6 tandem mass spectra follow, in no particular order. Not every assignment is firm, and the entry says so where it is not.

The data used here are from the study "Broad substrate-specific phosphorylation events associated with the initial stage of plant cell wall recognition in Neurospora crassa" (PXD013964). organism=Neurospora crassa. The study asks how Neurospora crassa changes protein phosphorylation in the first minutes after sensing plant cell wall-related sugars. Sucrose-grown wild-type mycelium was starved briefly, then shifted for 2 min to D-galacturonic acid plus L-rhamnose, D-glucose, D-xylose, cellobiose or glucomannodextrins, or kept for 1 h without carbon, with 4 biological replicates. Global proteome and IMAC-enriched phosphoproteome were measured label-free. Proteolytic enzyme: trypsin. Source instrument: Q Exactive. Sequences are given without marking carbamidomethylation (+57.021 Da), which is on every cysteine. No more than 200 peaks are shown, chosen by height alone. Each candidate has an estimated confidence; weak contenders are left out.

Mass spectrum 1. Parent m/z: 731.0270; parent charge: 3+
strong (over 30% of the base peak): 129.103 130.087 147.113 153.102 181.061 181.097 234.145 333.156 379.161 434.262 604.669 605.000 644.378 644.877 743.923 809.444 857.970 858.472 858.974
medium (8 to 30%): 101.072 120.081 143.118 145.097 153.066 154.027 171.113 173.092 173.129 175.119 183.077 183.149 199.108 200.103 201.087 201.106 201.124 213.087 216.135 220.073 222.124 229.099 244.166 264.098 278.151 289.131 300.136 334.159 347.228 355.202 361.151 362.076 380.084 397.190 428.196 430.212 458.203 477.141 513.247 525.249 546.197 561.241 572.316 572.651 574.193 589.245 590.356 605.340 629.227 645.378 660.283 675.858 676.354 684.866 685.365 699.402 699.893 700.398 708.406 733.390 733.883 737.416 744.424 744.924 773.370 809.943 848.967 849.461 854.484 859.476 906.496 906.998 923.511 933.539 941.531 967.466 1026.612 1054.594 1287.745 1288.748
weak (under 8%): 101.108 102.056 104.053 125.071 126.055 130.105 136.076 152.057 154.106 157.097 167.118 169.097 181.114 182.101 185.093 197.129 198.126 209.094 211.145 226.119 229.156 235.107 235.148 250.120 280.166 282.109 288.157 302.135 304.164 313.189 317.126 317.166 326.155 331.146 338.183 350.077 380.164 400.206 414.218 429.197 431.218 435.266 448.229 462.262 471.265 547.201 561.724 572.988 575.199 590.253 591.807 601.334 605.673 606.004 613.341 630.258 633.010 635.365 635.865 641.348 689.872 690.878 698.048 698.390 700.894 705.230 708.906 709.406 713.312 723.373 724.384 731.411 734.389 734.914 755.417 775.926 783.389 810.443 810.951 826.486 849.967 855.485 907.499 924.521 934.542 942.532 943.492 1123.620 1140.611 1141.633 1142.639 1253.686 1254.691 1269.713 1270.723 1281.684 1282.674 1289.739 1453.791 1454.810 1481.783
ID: [Gln->pyro-Glu]-QS[Phospho]TPPMAQPTRPVFGVSLSK
Posterior probability: 0.80
Also possible: [Gln->pyro-Glu]-QST[Phospho]PPMAQPTRPVFGVSLSK (0.15)
These differ only in where the modification sits.
Annotated peaks (top candidate):
101.072,Q immonium
101.108,K immonium
104.053,M immonium
120.081,F immonium
129.103,y1-18
130.087,y1-17
130.105,y1-18 isotope
147.113,y1
157.097,internal GV
171.113,internal TP-28
173.129,internal SL-28
181.061,b2-98
181.097,internal TP-18
182.101,internal TP-18 isotope
197.129,internal PV
198.126,internal QP-28
199.108,internal TP
200.103,internal AQ
201.106,internal PM-28
201.124,internal SL
216.135,y2-18
226.119,internal QP
229.099,internal PM
234.145,y2
235.148,y2 isotope
282.109,b3-98
288.157,internal SLS
300.136,internal PMA
304.164,internal VFG
326.155,internal PPM
331.146,internal MAQ
347.228,y3
362.076,b3-18
379.161,b4-98
380.084,b3
380.164,b4-98 isotope
397.190,internal PPMA
428.196,internal PMAQ
429.197,internal PMAQ isotope
434.262,y4
435.266,y4 isotope
477.141,b4
525.249,internal PPMAQ
546.197,a5
547.201,a5 isotope
574.193,b5
575.199,b5 isotope
590.356,y6
604.669,y17^3
605.000,y17^3 isotope
605.340,y17^3 2nd isotope
605.673,y17^3 3rd isotope
635.365,y12-18^2
635.865,y12-17^2
644.378,y12^2
644.877,y12^2 isotope
645.378,y12^2 2nd isotope
699.402,y13-18^2
699.893,y13-17^2
700.398,y13-17^2 isotope
700.894,y13-17^2 2nd isotope
705.230,b6
708.406,y13^2
708.906,y13^2 isotope
709.406,y13^2 2nd isotope
734.914,y14-18^2
737.416,y7
743.923,y14^2
744.424,y14^2 isotope
744.924,y14^2 2nd isotope
809.444,y15^2
809.943,y15^2 isotope
810.443,y15^2 2nd isotope
810.951,y15^2 3rd isotope
848.967,y16-18^2
849.461,y16-18^2 isotope
849.967,y16-18^2 2nd isotope
857.970,y16^2
858.472,y16^2 isotope
858.974,y16^2 2nd isotope
859.476,y16^2 3rd isotope
906.496,y17^2
906.998,y17^2 isotope
907.499,y17^2 2nd isotope
933.539,y9
934.542,y9 isotope
1270.723,y12-17
1287.745,y12
1288.748,y12 isotope

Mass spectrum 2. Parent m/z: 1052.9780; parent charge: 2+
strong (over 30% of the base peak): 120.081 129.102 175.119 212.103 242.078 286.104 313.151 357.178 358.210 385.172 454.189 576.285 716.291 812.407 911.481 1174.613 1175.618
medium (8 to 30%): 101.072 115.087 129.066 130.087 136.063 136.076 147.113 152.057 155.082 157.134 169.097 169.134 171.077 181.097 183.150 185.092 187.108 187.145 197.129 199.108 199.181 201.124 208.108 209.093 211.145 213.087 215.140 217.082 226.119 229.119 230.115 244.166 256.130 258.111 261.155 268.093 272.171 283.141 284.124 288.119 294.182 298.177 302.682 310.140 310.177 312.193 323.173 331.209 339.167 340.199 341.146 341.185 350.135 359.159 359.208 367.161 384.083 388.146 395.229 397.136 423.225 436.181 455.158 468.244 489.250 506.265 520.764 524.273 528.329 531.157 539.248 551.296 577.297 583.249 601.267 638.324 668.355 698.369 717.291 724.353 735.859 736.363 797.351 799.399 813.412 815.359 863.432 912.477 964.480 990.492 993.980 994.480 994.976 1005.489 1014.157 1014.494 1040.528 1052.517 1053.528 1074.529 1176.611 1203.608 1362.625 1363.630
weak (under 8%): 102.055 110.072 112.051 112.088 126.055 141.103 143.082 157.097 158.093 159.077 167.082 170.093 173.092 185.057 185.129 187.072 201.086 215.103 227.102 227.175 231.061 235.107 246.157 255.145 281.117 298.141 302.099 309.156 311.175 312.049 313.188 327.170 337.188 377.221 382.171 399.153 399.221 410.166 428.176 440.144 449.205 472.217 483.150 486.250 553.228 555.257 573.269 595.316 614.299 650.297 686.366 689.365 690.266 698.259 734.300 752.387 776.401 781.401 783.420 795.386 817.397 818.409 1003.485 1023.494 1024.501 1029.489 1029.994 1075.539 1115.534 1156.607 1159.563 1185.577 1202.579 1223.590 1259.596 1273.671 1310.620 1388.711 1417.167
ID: TS[Phospho]DVSFDVPLTSSISMPNK
Posterior probability: 0.50
Also possible: T[Phospho]SDVSFDVPLTSSISMPNK (0.30); TSDVS[Phospho]FDVPLTSSISMPNK (0.15)
These differ only in where the modification sits.
Annotated peaks (top candidate):
120.081,F immonium
129.102,y1-18
130.087,y1-17
147.113,y1
171.077,b2-98
261.155,y2
286.104,b3-98
294.182,internal PLT-18
312.193,internal PLT
340.199,y3-18
341.185,y3-17
350.135,internal SFD
358.210,y3
384.083,b3
385.172,b4-98
449.205,internal DVSF
455.158,a4
483.150,b4
489.250,y4
576.285,y5
689.365,y6
734.300,b7-98
776.401,y7
863.432,y8
964.480,y9
1156.607,y11-18
1174.613,y11
1175.618,y11 isotope
1388.711,y13

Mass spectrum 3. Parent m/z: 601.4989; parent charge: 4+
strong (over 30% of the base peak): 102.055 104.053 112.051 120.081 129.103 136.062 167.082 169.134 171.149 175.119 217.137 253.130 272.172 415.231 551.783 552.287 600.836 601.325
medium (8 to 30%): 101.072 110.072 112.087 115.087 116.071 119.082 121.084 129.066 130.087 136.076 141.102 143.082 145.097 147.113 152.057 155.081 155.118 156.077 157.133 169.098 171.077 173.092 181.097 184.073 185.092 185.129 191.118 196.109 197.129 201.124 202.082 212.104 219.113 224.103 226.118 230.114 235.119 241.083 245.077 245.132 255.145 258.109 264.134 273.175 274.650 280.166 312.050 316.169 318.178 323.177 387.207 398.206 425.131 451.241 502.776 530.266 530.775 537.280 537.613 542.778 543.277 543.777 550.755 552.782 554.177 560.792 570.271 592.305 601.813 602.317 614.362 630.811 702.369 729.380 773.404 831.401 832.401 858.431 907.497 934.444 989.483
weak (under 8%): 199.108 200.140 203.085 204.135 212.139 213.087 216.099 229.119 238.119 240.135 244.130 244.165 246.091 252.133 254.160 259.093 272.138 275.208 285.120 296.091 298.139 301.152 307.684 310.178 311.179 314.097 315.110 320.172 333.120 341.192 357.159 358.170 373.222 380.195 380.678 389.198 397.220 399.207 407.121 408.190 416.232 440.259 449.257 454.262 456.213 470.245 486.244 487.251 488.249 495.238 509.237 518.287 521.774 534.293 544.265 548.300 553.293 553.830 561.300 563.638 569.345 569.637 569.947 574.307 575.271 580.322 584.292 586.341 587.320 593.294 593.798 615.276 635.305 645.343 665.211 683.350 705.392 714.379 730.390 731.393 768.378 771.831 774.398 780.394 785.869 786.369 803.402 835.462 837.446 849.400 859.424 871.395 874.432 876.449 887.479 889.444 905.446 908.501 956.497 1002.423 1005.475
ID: LMAATQEES[Phospho]DEEMEDAKPNGK
Posterior probability: 0.80
Also possible: LMAAT[Phospho]QEESDEEMEDAKPNGK (0.15)
These differ only in where the modification sits.
Annotated peaks (top candidate):
101.072,Q immonium
102.055,E immonium
104.053,M immonium
129.103,y1-18
130.087,y1-17
147.113,y1
204.135,y2
217.137,a2
245.132,b2
301.152,y3-17
307.684,y6^2
316.169,b3
318.178,y3
387.207,b4
397.220,y4-18
398.206,y4-17
399.207,y4-17 isotope
415.231,y4
416.232,y4 isotope
470.245,b5-18
488.249,b5
495.238,y9^2
550.755,y10-18^2
614.362,y6
615.276,y11-18^2
858.431,y8

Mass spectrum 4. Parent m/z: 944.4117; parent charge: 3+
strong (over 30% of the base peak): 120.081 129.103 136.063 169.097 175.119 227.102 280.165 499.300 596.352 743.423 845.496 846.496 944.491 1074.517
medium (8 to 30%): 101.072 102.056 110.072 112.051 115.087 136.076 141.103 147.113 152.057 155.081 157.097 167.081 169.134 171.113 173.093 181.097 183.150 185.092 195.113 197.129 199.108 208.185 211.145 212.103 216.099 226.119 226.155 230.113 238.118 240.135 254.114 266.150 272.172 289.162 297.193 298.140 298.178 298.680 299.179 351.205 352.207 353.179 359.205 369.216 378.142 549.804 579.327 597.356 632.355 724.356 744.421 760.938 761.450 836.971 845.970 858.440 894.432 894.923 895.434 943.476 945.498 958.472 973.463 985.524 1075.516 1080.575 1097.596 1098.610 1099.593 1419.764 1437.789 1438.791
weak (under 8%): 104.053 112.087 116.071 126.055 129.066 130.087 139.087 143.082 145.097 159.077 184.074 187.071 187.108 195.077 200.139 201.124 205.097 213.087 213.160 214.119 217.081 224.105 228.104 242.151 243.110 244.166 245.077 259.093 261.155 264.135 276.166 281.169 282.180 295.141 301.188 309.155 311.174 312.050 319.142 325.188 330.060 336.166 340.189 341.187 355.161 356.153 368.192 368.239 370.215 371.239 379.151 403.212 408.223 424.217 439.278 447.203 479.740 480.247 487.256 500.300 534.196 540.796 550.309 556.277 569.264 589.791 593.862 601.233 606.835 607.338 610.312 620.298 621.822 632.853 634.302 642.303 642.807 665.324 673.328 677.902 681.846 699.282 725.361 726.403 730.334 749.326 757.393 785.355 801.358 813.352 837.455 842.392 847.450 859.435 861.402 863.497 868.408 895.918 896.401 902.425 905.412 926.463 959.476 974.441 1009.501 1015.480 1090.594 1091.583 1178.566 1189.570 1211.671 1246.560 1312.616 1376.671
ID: FGNQGNSGQTSQT[Phospho]PSSVTDDFPPLNR
Posterior probability: 0.30
Also possible: FGNQGNSGQTSQTPSS[Phospho]VTDDFPPLNR (0.20); FGNQGNSGQTSQTPS[Phospho]SVTDDFPPLNR (0.20); FGNQGNS[Phospho]GQTSQTPSSVTDDFPPLNR (0.10)
These differ only in where the modification sits.
Annotated peaks (top candidate):
101.072,Q immonium
112.087,R-17 immonium
120.081,F immonium
175.119,y1
205.097,b2
289.162,y2
319.142,b3
325.188,internal PLN
447.203,b4
499.300,y4
500.300,y4 isotope
579.327,y5-17
596.352,y5
597.356,y5 isotope
601.233,b6-17
665.324,y12-18^2
726.403,y6-17
743.423,y6
744.421,y6 isotope
813.352,y14^2
858.440,y7
973.463,y8
1074.517,y9
1075.516,y9 isotope

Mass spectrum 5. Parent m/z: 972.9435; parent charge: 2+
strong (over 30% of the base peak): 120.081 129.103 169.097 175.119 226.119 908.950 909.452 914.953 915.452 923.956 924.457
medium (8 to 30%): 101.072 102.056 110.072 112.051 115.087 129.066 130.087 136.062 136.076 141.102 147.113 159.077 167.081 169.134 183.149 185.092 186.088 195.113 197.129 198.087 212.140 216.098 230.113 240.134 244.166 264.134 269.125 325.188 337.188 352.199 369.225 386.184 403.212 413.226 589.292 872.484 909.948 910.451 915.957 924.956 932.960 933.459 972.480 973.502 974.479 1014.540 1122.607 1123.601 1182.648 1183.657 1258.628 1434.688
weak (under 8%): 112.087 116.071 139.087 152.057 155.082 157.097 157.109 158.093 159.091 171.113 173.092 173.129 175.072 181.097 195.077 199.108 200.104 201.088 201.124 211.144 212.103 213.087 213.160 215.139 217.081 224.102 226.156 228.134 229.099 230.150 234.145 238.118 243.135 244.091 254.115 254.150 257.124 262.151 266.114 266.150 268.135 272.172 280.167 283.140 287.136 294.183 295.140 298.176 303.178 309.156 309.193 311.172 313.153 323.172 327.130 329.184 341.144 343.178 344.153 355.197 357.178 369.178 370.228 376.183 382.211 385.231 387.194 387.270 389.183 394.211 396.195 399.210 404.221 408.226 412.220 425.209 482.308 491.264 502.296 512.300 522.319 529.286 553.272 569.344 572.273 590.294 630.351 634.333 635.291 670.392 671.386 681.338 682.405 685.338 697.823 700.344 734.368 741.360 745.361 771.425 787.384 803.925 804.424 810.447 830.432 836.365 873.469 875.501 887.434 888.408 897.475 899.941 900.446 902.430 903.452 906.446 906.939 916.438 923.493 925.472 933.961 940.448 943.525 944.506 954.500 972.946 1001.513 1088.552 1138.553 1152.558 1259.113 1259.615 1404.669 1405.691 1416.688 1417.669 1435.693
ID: AGQRPS[Phospho]LQYSSTWPMR
Posterior probability: 0.45
Also possible: AGQRPSLQYS[Phospho]STWPMR (0.25); AGQRPSLQYSS[Phospho]TWPMR (0.10); AGQRPSLQYSST[Phospho]WPMR (0.10)
These differ only in where the modification sits.
Annotated peaks (top candidate):
101.072,a2
112.087,R-17 immonium
129.066,b2
136.076,Y immonium
157.109,y1-18
158.093,y1-17
159.091,W immonium
175.119,y1
257.124,b3
385.231,a4
386.184,y3-17
396.195,b4-17
403.212,y3
413.226,b4
589.292,y4
590.294,y4 isotope
836.365,y13-17^2
923.956,p-98^2
924.457,p-98^2 isotope
924.956,p-98^2 2nd isotope
972.946,p^2
1258.628,b12-98
1434.688,y12-98
1435.693,y12-98 isotope

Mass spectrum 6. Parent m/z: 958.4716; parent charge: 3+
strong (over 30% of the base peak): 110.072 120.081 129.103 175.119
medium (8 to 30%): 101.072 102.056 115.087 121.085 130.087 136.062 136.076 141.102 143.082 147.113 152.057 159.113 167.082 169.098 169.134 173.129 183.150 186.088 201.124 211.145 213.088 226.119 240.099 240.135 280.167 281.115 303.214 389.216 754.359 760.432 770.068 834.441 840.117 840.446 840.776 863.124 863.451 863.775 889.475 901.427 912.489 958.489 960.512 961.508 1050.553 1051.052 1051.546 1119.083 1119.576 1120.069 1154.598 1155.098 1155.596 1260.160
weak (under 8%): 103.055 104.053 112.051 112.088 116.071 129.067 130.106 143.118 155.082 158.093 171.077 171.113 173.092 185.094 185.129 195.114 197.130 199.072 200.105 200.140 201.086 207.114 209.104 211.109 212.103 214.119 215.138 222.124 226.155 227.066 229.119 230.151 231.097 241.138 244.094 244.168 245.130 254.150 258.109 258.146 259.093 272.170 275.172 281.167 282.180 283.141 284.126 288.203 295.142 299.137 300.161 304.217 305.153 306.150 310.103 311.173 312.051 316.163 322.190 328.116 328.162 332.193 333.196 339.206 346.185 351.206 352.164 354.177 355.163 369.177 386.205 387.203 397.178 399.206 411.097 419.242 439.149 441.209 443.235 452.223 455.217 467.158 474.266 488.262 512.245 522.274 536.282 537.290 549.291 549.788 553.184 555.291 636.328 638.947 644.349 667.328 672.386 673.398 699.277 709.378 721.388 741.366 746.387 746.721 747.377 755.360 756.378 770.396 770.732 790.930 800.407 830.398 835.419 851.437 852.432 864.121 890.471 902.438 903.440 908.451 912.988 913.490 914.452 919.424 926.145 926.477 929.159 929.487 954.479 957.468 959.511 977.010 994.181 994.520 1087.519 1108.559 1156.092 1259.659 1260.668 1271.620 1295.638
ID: TS[Phospho]SPLAHFESRPLVSSHAESGLAEKR
Posterior probability: 0.35
Also possible: TSS[Phospho]PLAHFESRPLVSSHAESGLAEKR (0.35); T[Phospho]SSPLAHFESRPLVSSHAESGLAEKR (0.30)
These differ only in where the modification sits.
Annotated peaks (top candidate):
102.056,E immonium
110.072,H immonium
112.088,R-17 immonium
120.081,F immonium
121.085,F immonium isotope
158.093,y1-17
171.077,b2-98
175.119,y1
240.135,internal SGL-18
241.138,internal SGL-18 isotope
258.109,b3-98
258.146,internal SGL
282.180,internal PLA
303.214,y2
304.217,y2 isotope
322.190,internal LAH
355.163,b4-98
419.242,internal PLAH
549.291,y10^2
549.788,y10^2 isotope
636.328,y12^2
673.398,y6
760.432,y7
790.930,y15^2
840.117,y23^3
840.446,y23^3 isotope
840.776,y23^3 2nd isotope
889.475,y8
890.471,y8 isotope
908.451,b17-98^2
912.489,y17^2
912.988,y17^2 isotope
913.490,y17^2 2nd isotope
960.512,y9
961.508,y9 isotope
977.010,y18^2
1050.553,y19^2
1051.052,y19^2 isotope
1051.546,y19^2 2nd isotope
1119.083,y20^2
1119.576,y20^2 isotope
1120.069,y20^2 2nd isotope
1154.598,y21^2
1155.098,y21^2 isotope
1155.596,y21^2 2nd isotope
1156.092,y21^2 3rd isotope
1259.659,y23^2
1260.160,y23^2 isotope
1260.668,y23^2 2nd isotope
1271.620,y12